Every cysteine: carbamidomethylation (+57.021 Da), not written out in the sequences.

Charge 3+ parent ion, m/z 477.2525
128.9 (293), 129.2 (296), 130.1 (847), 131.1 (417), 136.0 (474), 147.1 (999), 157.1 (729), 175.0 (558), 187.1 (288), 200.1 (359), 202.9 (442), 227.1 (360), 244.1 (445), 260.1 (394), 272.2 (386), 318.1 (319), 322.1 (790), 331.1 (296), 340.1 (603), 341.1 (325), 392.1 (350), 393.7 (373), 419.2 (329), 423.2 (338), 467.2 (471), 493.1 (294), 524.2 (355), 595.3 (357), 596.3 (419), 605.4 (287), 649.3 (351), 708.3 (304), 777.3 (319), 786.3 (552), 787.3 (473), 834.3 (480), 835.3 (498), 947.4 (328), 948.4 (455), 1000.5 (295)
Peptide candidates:
1. SDQVTLHNQFLK | 99%
PTMs: none; Calculated monoisotopic mass: 1428.7361 Da; Precursor error: -0.3 ppm; Matched intensity: 28%; Bond coverage: 7 of 11; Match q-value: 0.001; Protein match: Glycosyl transferase, group 1 (Tery_3783, Q10Y44); Location: 172-183; Measured neutral mass: 1428.736 Da; Order not fixed by the main ion series: S1-D2, T5-L6, N8-F10
Fragment annotation:
128.9 293 y1-H2O
129.2 296 ?
130.1 847 ?
131.1 417 ?
136.0 474 ?
147.1 999 y1
157.1 729 ?
175.0 558 a2
187.1 288 ?
200.1 359 ?
202.9 442 b2
227.1 360 ?
244.1 445 ?
260.1 394 y2
272.2 386 ?
318.1 319 ?
322.1 790 ?
331.1 296 b3
340.1 603 ?
341.1 325 ?
392.1 350 ?
393.7 373 y6++
419.2 329 ?
423.2 338 ?
467.2 471 ?
493.1 294 ?
524.2 355 ?
595.3 357 ?
596.3 419 ?
605.4 287 y10-H2O++
649.3 351 y5
708.3 304 ?
777.3 319 ?
786.3 552 y6
787.3 473 ?
834.3 480 ?
835.3 498 ?
947.4 328 ?
948.4 455 ?
1000.5 295 y8

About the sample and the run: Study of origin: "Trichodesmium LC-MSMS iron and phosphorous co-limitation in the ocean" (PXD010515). The sample was sourced from Trichodesmium erythraeum IMS101. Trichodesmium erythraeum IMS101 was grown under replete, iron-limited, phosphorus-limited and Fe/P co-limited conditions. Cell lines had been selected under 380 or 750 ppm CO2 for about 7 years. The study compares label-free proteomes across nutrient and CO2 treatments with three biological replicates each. Conditions of this sample: strain: IMS101. Protease: trypsin. Data were collected on Orbitrap Fusion. Low-resolution MS/MS; allow 0.5 m/z on fragment masses.